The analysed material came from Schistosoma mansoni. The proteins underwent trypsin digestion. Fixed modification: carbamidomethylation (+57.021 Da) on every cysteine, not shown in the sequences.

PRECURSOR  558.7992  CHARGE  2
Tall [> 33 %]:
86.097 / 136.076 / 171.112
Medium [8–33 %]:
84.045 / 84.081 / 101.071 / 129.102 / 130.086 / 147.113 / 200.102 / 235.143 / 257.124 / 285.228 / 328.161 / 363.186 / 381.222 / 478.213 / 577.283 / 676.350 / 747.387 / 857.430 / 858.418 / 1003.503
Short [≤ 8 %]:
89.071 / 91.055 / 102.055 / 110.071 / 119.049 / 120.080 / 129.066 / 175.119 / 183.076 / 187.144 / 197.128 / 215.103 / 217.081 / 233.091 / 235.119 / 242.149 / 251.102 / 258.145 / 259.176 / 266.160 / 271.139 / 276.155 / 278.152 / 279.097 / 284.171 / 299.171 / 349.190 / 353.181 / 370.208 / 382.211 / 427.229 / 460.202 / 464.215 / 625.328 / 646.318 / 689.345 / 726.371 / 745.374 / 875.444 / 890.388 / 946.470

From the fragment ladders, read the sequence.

Precursor m/z = 558.7992, charge = 2+, neutral mass = 1115.584 Da.

Beginning at water plus a proton (19.018), read the y ions from the C-terminus:
y1 147.113: +128.095 = K
y2 276.155: +129.042 = E
y3 363.186: +87.031 = S
y4 478.213: +115.027 = D
y5 577.283: +99.070 = V
y6 676.350: +99.067 = V
y7 747.387: +71.037 = A
y8 875.444: +128.057 = Q
y 1003.503: +128.059 = a gap that may be Q, or A + G (this step gives no order)
Going from the last y ion to the whole peptide (MH+): 113.09 = L/I

Start at 1.007 (a proton) and follow the b series from the N-terminus:
b2 171.112: +170.105 = a gap that may be A + V, or G + L/I (this step gives no order)
b3 242.149: +71.037 = A
b4 370.208: +128.059 = Q

The complement of y 1003.503 lies 57.02 from b 171.112: G

We match the spectrum to IGAQAVVDSEK, calculated mass 1115.582 Da. The mass differences alone cannot distinguish L from I.

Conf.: firm, 99%
Marked peaks: immonium L/I at 86.097, b2 at 171.112, y7 at 747.387, y5 at 577.283, y4 at 478.213, y3 at 363.186, immonium Q at 101.071, y1 at 147.113, y6 at 676.350, internal-GAQA at 328.161, y10 at 1003.503, y1-H2O at 129.102, internal-AQ at 200.102, immonium K-NH3 at 84.081, internal-GAQ at 257.124, y8-NH3 at 858.418, y1-NH3 at 130.086, y8-H2O at 857.430, immonium E-H2O at 84.045, b3 at 242.149, internal-GA at 129.066, internal-QAV at 299.171, y2 at 276.155, y2-H2O at 258.145, internal-AQA at 271.139, internal-SE at 217.081, b4 at 370.208, internal-VD at 215.103, immonium E at 102.055, y8 at 875.444, y4-H2O at 460.202, b4-NH3 at 353.181